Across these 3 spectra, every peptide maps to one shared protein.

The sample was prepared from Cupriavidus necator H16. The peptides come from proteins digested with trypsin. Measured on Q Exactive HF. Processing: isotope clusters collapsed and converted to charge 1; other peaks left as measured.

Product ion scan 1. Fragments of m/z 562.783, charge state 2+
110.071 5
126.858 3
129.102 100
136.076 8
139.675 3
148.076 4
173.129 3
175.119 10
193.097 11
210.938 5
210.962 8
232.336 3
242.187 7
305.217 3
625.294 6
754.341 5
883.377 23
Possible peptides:
  LKEESEAYR (prob. 0.98)
Peak assignments:
110.071 5 ?
126.858 3 ?
129.102 100 ?
136.076 8 immonium Y
139.675 3 ?
148.076 4 ?
173.129 3 ?
175.119 10 y1
193.097 11 ?
210.938 5 ?
210.962 8 ?
232.336 3 ?
242.187 7 b2
305.217 3 ?
625.294 6 y5
754.341 5 y6
883.377 23 y7

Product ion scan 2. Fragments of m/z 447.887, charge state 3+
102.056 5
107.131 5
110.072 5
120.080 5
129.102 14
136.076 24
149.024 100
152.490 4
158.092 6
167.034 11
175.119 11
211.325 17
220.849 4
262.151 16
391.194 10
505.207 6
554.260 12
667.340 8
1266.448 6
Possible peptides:
  NKM[Oxidation]DAVLYESR (prob. 0.98)
Peak assignments:
102.056 5 immonium E
107.131 5 ?
110.072 5 ?
120.080 5 ?
129.102 14 ?
136.076 24 immonium Y
149.024 100 ?
152.490 4 ?
158.092 6 y1-NH3
167.034 11 ?
175.119 11 y1
211.325 17 ?
220.849 4 ?
262.151 16 y2
391.194 10 y3
505.207 6 b4
554.260 12 y4
667.340 8 y5
1266.448 6 ?

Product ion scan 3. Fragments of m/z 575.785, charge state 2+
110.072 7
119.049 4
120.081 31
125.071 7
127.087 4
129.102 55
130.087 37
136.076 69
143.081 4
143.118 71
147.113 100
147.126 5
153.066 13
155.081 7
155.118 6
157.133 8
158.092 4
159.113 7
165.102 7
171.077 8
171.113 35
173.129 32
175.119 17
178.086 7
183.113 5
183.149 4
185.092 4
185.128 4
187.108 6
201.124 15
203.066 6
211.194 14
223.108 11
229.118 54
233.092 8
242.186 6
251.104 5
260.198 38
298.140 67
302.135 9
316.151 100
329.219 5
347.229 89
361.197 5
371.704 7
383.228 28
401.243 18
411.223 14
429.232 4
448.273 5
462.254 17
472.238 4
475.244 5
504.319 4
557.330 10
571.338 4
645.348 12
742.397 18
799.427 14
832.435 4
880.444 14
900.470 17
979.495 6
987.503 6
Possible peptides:
  YSTGPGINWR (prob. 0.99)
Peak assignments:
110.072 7 ?
119.049 4 ?
120.081 31 ?
125.071 7 ?
127.087 4 ?
129.102 55 ?
130.087 37 ?
136.076 69 immonium Y
143.081 4 ?
143.118 71 ?
147.113 100 ?
147.126 5 ?
153.066 13 ?
155.081 7 ?
155.118 6 ?
157.133 8 ?
158.092 4 y1-NH3
159.113 7 ?
165.102 7 ?
171.077 8 ?
171.113 35 ?
173.129 32 ?
175.119 17 y1
178.086 7 ?
183.113 5 ?
183.149 4 ?
185.092 4 ?
185.128 4 ?
187.108 6 ?
201.124 15 ?
203.066 6 ?
211.194 14 ?
223.108 11 a2
229.118 54 ?
233.092 8 b2-H2O
242.186 6 ?
251.104 5 b2
260.198 38 ?
298.140 67 ?
302.135 9 ?
316.151 100 ?
329.219 5 ?
347.229 89 ?
361.197 5 y2
371.704 7 y6++
383.228 28 ?
401.243 18 ?
411.223 14 ?
429.232 4 ?
448.273 5 ?
462.254 17 ?
472.238 4 ?
475.244 5 y3
504.319 4 ?
557.330 10 ?
571.338 4 ?
645.348 12 y5
742.397 18 y6
799.427 14 y7
832.435 4 ?
880.444 14 ?
900.470 17 y8
979.495 6 ?
987.503 6 y9

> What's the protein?
Protein HflK (hflC2, Q0K969).

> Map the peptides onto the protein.
YSTGPGINWR (148-157), NKMDAVLYESR (248-258), LKEESEAYR (335-343).

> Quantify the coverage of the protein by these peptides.
30 of its 453 residues (7%).